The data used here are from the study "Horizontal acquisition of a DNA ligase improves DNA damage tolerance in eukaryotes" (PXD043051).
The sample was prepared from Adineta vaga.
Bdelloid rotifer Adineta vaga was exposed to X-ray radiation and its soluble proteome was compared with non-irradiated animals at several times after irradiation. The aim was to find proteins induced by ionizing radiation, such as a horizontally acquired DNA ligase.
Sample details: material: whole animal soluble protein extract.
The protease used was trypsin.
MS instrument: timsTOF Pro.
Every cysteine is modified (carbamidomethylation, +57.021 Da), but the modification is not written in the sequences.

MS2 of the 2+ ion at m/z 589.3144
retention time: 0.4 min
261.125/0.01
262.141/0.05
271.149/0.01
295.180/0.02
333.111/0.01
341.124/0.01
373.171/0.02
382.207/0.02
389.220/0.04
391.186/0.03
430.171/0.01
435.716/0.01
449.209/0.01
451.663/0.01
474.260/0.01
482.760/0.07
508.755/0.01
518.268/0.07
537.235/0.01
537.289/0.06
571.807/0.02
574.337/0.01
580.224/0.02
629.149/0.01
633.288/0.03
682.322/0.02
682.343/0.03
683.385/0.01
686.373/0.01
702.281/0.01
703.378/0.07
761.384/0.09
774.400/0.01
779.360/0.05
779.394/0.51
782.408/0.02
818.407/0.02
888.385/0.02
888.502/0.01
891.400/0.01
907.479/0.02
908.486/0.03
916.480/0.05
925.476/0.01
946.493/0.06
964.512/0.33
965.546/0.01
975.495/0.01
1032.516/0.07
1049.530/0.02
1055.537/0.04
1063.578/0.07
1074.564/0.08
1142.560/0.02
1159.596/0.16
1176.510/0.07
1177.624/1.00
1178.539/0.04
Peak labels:
262.141  y2
391.186  y3
682.343  y5
779.394  y6
907.479  y7
964.512  y8
482.760  y8++
1063.578  y9
916.480  b8
373.171  y3-H2O
761.384  y6-H2O
946.493  y8-H2O
382.207  b4-NH3
888.502  a8
1177.624  precursor
389.220  int(KPY)
633.288  int(PYKED)
ID: NVGKPYKEDK
Estimated confidence: almost certain, 99%
Other candidates: none in contention
Modifications: none
Chemical formula: C52H84N14O17
Precursor error: +0.3 ppm
Intensity explained: 68%
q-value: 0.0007
Neutral mass: 1176.614 Da
Order not fixed by the main ion series: Y6-K7, D9-K10